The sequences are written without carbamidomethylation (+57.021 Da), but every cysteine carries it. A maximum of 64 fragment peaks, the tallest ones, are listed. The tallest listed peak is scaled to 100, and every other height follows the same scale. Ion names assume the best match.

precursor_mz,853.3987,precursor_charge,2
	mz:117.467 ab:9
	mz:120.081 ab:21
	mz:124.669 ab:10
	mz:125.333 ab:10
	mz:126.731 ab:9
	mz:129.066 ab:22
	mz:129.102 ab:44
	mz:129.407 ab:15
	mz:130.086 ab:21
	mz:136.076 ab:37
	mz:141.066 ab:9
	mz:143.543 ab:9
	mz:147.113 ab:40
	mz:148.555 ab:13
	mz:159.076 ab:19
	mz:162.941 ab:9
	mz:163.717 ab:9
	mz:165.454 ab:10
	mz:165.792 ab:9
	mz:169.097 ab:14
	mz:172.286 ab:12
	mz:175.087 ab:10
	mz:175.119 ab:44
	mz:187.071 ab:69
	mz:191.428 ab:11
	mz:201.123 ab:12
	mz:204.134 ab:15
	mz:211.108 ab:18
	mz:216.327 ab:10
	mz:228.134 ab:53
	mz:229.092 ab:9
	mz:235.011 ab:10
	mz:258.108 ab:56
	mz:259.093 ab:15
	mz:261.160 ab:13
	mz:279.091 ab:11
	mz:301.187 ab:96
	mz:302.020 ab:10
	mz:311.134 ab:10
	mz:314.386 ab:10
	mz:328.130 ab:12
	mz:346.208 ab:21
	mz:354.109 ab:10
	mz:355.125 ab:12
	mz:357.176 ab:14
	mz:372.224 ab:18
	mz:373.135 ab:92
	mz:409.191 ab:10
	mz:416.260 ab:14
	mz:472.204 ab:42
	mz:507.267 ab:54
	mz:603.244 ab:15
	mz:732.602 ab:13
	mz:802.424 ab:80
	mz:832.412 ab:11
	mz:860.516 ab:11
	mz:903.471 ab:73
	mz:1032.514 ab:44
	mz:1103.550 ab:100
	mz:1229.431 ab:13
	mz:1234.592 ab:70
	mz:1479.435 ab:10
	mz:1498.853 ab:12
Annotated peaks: 159.08 is a2; 175.12 is y1; 187.07 is b2; 258.11 is b3; 355.13 is b4-H2O; 357.18 is int(AADV); 373.14 is b4; 416.26 is y3; 472.20 is b5; 603.24 is b6; 802.42 is y7; 903.47 is y8; 1032.51 is y9; 1103.55 is y10; 1234.59 is y11
Possible peptides:
- DAADVMAETPSAMQLR 99%
Modified residues: none | Explained intensity: 47% | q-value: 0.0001 | Measured neutral mass: 1704.783 Da | Stretches of unproven order: D1-A2, P10-M13, Q14-L15

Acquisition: Proteolysis: trypsin. Source instrument: Q Exactive.